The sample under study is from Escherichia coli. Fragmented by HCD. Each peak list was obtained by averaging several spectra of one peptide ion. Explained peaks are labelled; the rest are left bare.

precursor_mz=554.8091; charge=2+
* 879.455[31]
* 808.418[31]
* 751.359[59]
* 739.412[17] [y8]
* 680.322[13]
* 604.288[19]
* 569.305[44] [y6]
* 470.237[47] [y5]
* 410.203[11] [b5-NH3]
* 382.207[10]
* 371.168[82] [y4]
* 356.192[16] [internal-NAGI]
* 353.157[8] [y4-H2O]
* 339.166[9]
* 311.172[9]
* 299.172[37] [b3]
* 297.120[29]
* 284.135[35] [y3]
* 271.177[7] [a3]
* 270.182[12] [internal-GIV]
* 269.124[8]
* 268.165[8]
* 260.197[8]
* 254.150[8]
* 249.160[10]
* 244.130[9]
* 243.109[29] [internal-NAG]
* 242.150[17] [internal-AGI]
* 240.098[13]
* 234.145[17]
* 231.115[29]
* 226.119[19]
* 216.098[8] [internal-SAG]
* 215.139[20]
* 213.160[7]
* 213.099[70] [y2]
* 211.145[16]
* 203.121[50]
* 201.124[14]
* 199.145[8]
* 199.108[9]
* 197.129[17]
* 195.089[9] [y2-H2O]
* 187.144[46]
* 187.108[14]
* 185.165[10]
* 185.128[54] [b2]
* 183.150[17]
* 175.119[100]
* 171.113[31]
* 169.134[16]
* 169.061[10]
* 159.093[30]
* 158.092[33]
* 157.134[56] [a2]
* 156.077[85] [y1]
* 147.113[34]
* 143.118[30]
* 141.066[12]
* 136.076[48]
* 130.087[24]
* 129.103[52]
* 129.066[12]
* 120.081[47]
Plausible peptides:
* LANAGIVVSAGH (0.99)
Modified residues: none; Formula: C48H81N15O15; Intensity explained: 38%; Protein match: N-acetylglucosamine-6-phosphate deacetylase (nagA, P0AF18); Order not fixed by the main ion series: L1-A2, G5-I6